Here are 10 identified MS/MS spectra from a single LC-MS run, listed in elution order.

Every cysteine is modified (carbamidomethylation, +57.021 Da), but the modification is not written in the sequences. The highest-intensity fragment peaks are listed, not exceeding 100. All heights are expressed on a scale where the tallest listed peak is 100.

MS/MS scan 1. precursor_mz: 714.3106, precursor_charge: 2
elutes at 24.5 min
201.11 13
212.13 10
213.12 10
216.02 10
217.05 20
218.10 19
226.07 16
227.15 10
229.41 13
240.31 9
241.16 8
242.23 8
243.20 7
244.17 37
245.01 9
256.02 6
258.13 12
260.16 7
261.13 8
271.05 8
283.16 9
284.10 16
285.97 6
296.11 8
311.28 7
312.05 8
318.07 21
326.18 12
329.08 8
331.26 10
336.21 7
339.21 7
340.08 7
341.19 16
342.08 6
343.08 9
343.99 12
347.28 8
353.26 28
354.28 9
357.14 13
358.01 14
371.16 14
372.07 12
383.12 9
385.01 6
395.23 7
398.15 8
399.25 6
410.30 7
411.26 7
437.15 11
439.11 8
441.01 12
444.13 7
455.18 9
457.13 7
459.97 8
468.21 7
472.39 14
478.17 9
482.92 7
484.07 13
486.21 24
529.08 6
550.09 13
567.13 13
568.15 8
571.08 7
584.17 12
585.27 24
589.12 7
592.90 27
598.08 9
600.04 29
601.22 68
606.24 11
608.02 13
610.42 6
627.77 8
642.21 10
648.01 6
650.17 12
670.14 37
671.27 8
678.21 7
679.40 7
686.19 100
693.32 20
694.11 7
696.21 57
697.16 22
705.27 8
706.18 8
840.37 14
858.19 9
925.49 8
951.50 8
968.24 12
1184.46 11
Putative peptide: SENEQFSQMEAK 0.90
Precursor error: +2.2 ppm; Protein: Uncharacterized protein YutG (yutG, O32124)
Assignments: y2-NH3+ 201.11; b2+ 217.05; y3-H2O+ 329.08; b3+ 331.26; b4+ 459.97; y4+ 478.17; b5-NH3+ 571.08; y5+ 606.24; y6+ 693.32; precursor-H2O++ 705.27; y7+ 840.37; y8+ 968.24

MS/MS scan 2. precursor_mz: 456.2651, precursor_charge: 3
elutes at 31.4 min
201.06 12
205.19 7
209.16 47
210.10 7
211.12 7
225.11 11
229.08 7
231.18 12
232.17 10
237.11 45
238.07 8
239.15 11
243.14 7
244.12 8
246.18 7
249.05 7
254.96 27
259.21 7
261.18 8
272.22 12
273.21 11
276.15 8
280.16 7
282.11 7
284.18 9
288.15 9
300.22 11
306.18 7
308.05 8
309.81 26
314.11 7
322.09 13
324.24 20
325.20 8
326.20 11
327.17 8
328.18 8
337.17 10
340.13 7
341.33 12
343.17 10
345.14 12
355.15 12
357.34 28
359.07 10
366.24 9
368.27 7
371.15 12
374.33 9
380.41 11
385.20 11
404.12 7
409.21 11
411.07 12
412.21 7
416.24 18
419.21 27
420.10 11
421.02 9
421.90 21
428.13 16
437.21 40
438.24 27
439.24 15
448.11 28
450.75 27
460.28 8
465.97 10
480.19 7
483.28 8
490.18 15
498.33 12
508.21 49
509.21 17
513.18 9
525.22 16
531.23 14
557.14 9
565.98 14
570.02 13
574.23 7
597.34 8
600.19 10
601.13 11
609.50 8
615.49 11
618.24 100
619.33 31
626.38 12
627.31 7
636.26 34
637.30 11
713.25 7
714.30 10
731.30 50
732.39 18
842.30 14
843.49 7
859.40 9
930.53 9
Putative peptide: HVSIAQLSDRLK 0.99
Precursor error: +0.5 ppm; Protein: Aspartate aminotransferase (aspB, P53001)
Assignments: a2+ 209.16; b2+ 237.11; y2-NH3+ 243.14; b3-H2O+ 306.18; y5++ or b6-H2O++ 309.81; y6++ or b7-H2O++ 366.24; a4+ 409.21; y3+ 416.24; b4-H2O+ or b8++ 419.21; b4+ 437.21; y8++ 465.97; a5+ 480.19; b5-H2O+ 490.18; b5+ 508.21; b5+ isotope 509.21; y4+ 531.23; y10++ 565.98; y11++ 615.49; y5+ 618.24; y5+ isotope 619.33; b6+ 636.26; b6+ isotope 637.30; y6+ 731.30; y6+ isotope 732.39; y7+ 859.40; y8+ 930.53

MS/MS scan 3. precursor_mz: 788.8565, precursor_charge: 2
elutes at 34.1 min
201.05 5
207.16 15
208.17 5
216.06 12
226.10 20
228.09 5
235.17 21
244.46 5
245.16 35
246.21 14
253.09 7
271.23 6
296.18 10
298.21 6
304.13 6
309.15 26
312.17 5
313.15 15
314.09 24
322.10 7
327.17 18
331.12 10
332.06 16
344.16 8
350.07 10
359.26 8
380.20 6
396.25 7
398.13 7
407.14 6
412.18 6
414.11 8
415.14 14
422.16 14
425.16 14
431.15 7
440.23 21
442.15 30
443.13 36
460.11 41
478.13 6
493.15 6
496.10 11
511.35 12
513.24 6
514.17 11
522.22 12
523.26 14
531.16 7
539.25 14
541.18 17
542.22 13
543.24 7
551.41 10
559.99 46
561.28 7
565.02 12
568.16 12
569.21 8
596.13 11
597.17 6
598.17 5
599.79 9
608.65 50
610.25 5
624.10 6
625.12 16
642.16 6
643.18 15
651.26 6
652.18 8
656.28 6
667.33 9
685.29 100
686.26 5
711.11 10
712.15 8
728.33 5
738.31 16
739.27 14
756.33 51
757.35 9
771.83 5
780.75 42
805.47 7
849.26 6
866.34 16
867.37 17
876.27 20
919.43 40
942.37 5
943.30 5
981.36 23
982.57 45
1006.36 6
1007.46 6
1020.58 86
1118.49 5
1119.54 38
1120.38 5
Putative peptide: (pyro)-QYSPHDQSESFLR 0.99
Precursor error: +1.9 ppm; Protein: Uncharacterized ABC transporter ATP-binding protein YkpA (ykpA, O31716)
Assignments: b3-H2O+ 344.16; a4+ 431.15; b4-NH3+ 442.15; y4+ 522.22; y9++ 559.99; a5+ 568.16; b5+ 596.13; y10++ 608.65; y5+ 651.26; b6+ 711.11; y6+ 738.31; precursor-NH3++ 780.75; y7-NH3+ 849.26; y7+ 866.34; y8+ 981.36; y9+ 1118.49

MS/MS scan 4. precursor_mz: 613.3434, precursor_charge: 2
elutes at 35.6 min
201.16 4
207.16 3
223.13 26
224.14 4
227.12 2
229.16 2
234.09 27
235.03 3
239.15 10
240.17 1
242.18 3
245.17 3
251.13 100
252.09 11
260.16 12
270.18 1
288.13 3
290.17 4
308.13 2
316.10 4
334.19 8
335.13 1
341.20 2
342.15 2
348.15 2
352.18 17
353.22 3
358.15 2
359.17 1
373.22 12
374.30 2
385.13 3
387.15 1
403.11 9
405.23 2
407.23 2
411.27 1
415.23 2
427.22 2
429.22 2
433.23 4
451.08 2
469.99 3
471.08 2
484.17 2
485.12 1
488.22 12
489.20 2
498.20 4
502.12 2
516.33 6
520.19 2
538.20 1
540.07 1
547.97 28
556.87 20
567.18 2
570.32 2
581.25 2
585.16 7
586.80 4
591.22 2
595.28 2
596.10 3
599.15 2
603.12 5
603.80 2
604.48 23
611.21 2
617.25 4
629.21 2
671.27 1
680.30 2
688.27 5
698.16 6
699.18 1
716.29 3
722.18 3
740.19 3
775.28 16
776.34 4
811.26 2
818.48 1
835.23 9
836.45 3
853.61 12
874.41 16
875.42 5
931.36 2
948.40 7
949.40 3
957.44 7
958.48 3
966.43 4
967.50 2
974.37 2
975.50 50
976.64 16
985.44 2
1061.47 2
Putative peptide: LHTVSAEDLLK 0.99
Precursor error: +0.7 ppm; Protein: Para-nitrobenzyl esterase (pnbA, P37967)
Assignments: a2+ 223.13; b2-NH3+ 234.09; y2-H2O+ 242.18; b2+ 251.13; y2+ 260.16; b3-H2O+ 334.19; b3+ 352.18; b3+ isotope 353.22; y3+ 373.22; y3+ isotope 374.30; b4-H2O+ 433.23; y4+ or y9++ 488.22; y10-H2O++ 547.97; y10++ 556.87; b6-H2O+ 591.22; precursor-H2O++ 604.48; y5+ 617.25; y6+ 688.27; y7+ 775.28; y7+ isotope 776.34; y8+ 874.41; y8+ isotope 875.42; b9-H2O+ 948.40; b9-H2O+ isotope 949.40; y9-H2O+ 957.44; b9+ 966.43; b9+ isotope 967.50; y9+ 975.50; y9+ isotope 976.64

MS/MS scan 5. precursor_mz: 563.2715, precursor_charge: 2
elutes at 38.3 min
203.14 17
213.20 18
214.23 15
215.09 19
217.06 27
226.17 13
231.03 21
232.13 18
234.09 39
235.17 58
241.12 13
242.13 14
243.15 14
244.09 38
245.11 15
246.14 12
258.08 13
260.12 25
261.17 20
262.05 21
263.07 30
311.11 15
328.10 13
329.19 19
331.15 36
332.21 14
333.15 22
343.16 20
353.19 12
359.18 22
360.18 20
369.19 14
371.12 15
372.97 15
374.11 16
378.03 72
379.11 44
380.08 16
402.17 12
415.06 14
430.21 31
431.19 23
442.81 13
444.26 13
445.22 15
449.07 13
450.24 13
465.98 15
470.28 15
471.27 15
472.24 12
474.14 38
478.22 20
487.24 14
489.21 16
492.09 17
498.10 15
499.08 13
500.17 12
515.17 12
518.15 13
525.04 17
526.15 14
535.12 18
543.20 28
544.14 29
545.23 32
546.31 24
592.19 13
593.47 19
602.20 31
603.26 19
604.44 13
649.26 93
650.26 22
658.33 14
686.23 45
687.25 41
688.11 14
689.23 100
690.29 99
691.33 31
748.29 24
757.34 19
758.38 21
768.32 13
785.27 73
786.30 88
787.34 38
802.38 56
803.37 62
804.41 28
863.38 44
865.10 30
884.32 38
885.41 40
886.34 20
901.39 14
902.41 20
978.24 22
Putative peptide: FDDVGNVFGR 0.90
Precursor error: +3.0 ppm; Protein: Allantoate amidohydrolase (pucF, O32149)
Assignments: y2-NH3+ 215.09; a2+ 235.17; b2+ 263.07; b3+ 378.03; y4+ 478.22; y5+ 592.19; y6+ 649.26; y6+ isotope 650.26; y7+ 748.29; y8+ 863.38

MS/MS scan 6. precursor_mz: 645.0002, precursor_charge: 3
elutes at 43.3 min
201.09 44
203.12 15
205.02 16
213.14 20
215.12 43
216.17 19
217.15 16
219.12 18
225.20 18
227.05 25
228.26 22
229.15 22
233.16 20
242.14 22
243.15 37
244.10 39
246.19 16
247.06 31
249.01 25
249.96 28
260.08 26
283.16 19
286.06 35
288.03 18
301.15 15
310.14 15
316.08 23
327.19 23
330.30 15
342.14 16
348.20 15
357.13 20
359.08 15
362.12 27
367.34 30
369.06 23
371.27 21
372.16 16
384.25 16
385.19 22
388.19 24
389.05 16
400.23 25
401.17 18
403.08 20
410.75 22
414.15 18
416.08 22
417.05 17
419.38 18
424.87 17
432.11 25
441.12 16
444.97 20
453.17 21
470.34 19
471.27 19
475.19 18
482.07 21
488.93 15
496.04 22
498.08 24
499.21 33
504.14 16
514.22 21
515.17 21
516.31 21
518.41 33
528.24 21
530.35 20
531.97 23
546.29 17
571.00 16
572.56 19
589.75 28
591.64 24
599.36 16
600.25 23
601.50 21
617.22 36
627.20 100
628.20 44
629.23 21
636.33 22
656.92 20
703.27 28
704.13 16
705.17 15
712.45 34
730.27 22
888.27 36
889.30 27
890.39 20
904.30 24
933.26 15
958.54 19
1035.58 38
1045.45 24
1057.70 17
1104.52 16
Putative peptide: ESYLQNYFGTTVNIKR 0.90
Precursor error: +2.4 ppm; Protein: Stage 0 sporulation protein J (spo0J, P26497)
Assignments: b3-H2O+ 362.12; y8++ 444.97; y9++ 518.41; y4+ 530.35; y11++ 656.92; y6+ 730.27; y9+ 1035.58; b8+ 1045.45

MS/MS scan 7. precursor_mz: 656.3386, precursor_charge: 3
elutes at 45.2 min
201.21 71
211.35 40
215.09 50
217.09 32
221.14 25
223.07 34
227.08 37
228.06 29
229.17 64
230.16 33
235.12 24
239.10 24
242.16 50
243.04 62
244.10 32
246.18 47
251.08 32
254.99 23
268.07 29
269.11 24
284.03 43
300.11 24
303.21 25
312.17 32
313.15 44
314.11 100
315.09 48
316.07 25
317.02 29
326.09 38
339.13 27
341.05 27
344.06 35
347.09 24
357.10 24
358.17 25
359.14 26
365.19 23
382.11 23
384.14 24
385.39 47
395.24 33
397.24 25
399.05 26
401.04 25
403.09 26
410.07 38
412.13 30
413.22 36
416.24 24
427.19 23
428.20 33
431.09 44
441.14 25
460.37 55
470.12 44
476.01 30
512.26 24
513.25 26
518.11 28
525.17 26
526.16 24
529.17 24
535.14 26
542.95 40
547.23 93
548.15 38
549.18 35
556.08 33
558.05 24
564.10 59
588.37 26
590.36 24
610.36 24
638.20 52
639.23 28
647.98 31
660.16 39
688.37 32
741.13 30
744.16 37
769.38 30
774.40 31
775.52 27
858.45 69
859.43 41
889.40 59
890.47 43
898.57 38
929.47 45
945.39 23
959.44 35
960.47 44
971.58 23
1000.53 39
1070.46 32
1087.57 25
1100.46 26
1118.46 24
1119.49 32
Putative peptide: AIEVGYSEGTADNLSTLVK 0.99
Precursor error: +2.3 ppm; Protein: Membrane protein NfeD1b (nfeD1, P54465)
Assignments: y2+ 246.18; b3+ 314.11; y3+ 359.14; b4+ 413.22; y4+ 460.37; b5+ 470.12; y5+ 547.23; y5+ isotope 548.15; b12-H2O++ 588.37; y6+ 660.16; y7+ 774.40; y8+ 889.40; y8+ isotope 890.47; y9+ 960.47; y11+ 1118.46

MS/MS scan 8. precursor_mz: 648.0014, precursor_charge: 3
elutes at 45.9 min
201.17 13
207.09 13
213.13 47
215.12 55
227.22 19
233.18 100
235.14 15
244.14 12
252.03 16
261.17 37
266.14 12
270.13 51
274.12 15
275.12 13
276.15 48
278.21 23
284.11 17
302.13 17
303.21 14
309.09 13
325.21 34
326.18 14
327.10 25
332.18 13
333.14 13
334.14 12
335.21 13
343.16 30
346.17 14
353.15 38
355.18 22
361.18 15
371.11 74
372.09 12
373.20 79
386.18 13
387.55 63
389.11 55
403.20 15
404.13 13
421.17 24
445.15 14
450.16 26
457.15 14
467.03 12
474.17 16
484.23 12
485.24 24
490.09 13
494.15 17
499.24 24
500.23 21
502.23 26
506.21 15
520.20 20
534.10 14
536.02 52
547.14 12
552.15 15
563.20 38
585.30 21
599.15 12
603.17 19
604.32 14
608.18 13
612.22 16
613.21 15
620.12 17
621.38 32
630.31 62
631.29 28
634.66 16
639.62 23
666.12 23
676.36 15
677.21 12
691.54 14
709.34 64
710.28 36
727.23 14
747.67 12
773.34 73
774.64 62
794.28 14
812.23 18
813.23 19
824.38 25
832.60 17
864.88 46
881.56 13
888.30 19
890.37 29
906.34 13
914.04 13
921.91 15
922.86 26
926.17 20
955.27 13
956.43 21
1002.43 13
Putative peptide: VDSFLNHQIDPLLM(ox)QR 0.99
Precursor error: +2.3 ppm; Protein: Xanthine phosphoribosyltransferase (xpt, P42085)
Assignments: b2+ 215.12; a3+ 274.12; b3+ 302.13; y3+ 450.16; y4+ 563.20; b10++ 585.30; y5+ or b6+ 676.36; y12++ 747.67; y6+ 773.34; b7+ 813.23; y14++ 864.88; y7+ 888.30; y15++ 921.91

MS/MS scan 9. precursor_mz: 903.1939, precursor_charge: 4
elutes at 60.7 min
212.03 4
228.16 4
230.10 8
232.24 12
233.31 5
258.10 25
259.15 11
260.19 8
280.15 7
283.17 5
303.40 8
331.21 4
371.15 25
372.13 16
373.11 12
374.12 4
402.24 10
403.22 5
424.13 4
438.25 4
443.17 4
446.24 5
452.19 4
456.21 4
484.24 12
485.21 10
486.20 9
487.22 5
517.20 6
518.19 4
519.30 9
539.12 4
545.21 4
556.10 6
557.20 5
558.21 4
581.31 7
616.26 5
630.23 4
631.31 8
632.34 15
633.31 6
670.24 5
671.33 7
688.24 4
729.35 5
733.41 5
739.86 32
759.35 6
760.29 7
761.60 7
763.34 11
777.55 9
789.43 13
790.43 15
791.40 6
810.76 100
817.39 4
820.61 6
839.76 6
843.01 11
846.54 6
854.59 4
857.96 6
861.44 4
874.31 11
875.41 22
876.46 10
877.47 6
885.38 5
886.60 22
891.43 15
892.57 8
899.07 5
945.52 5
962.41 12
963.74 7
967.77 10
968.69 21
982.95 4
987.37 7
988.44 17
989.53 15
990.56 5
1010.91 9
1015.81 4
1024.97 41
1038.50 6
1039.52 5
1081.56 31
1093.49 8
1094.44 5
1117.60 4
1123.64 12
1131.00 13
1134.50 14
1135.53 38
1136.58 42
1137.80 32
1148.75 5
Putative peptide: ISNHEFSICMRPNQGYLIVQEMAQMLSEKR 0.99
Precursor error: +2.9 ppm; Protein: Cyclo(L-leucyl-L-leucyl) synthase (yvmC, O34351)
Assignments: b4+ 452.19; y4+ 519.30; b5+ 581.31; y5+ 632.34; y5+ isotope 633.31; y6+ 763.34; b15++ 886.60; y7+ 891.43; y7+ isotope 892.57; y8+ 962.41; b16++ 967.77; b17++ 1024.97; y9+ 1093.49; y9+ isotope 1094.44; b19++ 1131.00

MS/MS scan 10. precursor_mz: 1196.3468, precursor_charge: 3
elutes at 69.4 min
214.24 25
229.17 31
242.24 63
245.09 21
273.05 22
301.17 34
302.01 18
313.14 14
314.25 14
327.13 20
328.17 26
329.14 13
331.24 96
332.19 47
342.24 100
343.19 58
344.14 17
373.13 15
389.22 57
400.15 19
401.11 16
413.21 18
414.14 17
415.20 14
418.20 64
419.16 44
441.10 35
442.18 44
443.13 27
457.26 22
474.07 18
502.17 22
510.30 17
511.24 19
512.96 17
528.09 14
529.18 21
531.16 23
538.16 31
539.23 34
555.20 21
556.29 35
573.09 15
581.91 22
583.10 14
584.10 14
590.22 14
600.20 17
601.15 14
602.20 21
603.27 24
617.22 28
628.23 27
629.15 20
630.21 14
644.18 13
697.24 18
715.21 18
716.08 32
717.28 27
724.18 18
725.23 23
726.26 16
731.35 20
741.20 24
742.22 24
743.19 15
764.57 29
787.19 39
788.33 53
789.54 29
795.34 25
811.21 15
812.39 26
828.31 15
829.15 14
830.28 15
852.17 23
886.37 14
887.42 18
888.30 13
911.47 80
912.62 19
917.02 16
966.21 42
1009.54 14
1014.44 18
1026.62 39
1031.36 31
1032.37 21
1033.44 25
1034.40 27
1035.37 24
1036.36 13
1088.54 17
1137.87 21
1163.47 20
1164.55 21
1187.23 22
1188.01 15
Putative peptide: IQFISAVLHKPELLILDEPFSGLDPVNVELLK 0.98
Precursor error: +3.4 ppm; Protein: Uncharacterized ABC transporter ATP-binding protein YhaQ (yhaQ, C0SPB4)
Assignments: a2+ 214.24; b2+ or y2-H2O+ 242.24; y5++ 301.17; y3+ 373.13; b3+ 389.22; b4+ or y4+ 502.17; y13++ 716.08; b15++ 852.17; y16++ 886.37; y8+ 911.47; y8+ isotope 912.62; b17++ 966.21; b9+ or y9-NH3+ 1009.54; y9+ 1026.62

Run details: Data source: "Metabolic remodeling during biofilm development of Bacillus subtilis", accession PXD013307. Species: Bacillus subtilis subsp. subtilis NCIB 3610 = ATCC 6051 = DSM 10. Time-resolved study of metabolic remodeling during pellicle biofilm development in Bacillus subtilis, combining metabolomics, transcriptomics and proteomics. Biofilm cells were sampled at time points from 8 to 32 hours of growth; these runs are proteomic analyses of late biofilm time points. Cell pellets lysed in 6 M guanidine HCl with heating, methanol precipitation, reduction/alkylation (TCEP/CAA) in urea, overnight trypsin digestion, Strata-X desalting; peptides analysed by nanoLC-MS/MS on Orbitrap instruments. Recorded for this sample: strain: NCIB 3610; material: pellicle biofilm cells; time: 28 h. Digestion protease: trypsin. Fragmentation method: HCD. The fragment scans are low resolution (about ±0.5 m/z).